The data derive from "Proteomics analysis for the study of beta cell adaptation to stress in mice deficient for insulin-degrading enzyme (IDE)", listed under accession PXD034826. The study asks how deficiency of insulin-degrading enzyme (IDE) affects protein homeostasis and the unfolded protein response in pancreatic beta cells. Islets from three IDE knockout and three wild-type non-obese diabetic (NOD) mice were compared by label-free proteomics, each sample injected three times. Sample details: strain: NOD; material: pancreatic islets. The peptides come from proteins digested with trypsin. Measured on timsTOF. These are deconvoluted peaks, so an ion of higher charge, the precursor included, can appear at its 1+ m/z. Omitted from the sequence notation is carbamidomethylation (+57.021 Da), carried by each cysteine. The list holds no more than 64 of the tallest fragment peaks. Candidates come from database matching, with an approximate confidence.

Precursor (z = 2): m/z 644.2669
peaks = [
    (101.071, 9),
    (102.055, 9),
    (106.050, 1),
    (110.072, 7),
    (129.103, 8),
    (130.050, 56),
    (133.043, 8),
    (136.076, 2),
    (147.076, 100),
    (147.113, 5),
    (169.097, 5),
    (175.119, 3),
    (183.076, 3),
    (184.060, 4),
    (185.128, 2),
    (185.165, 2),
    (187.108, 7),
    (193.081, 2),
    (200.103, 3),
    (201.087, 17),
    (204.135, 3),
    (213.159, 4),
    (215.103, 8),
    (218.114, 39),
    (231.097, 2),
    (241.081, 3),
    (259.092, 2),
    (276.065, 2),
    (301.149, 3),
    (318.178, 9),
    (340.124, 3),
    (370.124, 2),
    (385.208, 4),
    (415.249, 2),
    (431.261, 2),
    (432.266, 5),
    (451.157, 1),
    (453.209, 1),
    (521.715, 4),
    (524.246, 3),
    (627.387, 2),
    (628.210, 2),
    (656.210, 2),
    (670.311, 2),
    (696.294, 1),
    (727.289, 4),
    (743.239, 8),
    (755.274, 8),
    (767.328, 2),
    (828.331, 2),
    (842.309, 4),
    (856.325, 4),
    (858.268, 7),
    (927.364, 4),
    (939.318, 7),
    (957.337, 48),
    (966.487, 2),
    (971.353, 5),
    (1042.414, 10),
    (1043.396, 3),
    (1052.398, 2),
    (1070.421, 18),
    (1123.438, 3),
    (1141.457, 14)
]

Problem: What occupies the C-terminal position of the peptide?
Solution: Glutamine, written Q.

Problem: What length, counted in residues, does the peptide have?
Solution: The peptide is 11 residues long.

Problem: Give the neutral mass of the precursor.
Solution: Mass (neutral) 1286.519 Da, computed as (m/z − 1.00728) × 2.

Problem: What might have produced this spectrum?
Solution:
#1 VDCDQHSDIAQ: 99%

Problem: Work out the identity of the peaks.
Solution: imm. Q = 101.071, imm. H = 110.072, y1-NH3 = 130.050, imm. C(cam) = 133.043, y1 = 147.076, int IA = 185.128, a2 = 187.108, y2-H2O = 200.103, y2-NH3 = 201.087, b2 = 215.103, y2 = 218.114, int DC = 276.065, int HSD = 340.124, int HSDI = 453.209, y6 = 670.311, b6 = 755.274, b7 = 842.309, b8-H2O = 939.318, b8 = 957.337, b9 = 1070.421, b10-H2O = 1123.438, b10 = 1141.457

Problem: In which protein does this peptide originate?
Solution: Endoplasmic reticulum resident protein 44 (Erp44, Q9D1Q6), residues 90 to 100.

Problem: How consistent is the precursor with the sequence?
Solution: Theoretical m/z = 644.2671, thus error = -0.4 ppm.